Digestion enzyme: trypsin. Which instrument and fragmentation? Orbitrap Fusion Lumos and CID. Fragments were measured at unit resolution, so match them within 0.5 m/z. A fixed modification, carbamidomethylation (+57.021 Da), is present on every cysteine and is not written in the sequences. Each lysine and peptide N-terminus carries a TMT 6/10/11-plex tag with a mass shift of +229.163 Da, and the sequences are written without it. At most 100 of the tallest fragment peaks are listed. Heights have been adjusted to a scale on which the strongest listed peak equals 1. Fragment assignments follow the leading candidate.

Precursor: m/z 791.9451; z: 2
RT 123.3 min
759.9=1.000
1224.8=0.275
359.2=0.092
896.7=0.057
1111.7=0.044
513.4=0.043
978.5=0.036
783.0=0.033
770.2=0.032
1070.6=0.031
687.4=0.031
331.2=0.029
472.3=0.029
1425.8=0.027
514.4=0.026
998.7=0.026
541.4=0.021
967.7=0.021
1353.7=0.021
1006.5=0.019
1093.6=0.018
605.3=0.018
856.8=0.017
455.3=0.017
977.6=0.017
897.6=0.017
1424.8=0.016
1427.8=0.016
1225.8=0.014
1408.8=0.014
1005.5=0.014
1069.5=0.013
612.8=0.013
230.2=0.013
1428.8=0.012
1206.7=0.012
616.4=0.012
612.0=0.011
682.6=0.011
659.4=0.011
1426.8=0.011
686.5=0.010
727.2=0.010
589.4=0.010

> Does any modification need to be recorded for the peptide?
None.

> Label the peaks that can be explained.
a1 at 331.2 | b1 at 359.2 | y4 at 472.3 | b3 at 616.4 | b4 at 687.4 | parent-18(2+) at 783.0 | y8 at 896.7 | y9 at 967.7 | b7 at 998.7 | b8-18 at 1093.6 | b8 at 1111.7 | y11 at 1224.8 | y11 13C at 1225.8

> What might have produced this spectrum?
EPCAPLTIPSIR
ID confidence: confident, 99%
Other possibilities: none

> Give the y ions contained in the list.
y4, y8, y9 and y11.

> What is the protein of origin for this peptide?
Protein ITPRID2 (ITPRID2, P28290), residues 446 to 457.

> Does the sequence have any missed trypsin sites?
None present.